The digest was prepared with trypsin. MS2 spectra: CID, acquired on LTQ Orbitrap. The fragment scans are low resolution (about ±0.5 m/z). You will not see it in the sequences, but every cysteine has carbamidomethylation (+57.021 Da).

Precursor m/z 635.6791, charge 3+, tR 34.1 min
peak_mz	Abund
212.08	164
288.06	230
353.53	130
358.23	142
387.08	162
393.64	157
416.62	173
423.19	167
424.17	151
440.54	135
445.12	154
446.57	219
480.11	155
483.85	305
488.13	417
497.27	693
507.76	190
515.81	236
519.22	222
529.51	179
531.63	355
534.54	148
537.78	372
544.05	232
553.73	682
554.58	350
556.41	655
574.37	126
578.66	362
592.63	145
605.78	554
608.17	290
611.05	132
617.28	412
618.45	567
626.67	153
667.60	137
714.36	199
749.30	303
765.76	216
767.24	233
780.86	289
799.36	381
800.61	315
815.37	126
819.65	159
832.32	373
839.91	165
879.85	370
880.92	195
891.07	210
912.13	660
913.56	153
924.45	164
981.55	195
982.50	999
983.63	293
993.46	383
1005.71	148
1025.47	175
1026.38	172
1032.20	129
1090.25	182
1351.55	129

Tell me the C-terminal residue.
Lysine, K.

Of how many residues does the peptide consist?
The peptide has 17 residues.

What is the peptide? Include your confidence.
  IKASHASANLIDQYFVK	0.99

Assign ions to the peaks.
440.54 = b9^2+ | 497.27 = b10^2+ | 519.22 = b5-H2O | 531.63 = y14^3+ | 553.73 = b11^2+ | 556.41 = y4 | 605.78 = y10^2+ | 608.17 = b6 | 799.36 = y6 | 832.32 = y15^2+ | 879.85 = b16^2+ | 912.13 = y7 | 993.46 = b10 | 1025.47 = y8

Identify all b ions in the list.
b6, b9, b10, b11 and b16.

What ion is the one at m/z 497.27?
m/z 497.27 is assigned as b10^2+, that is, the first 10 residues (IKASHASANL), charge 2+.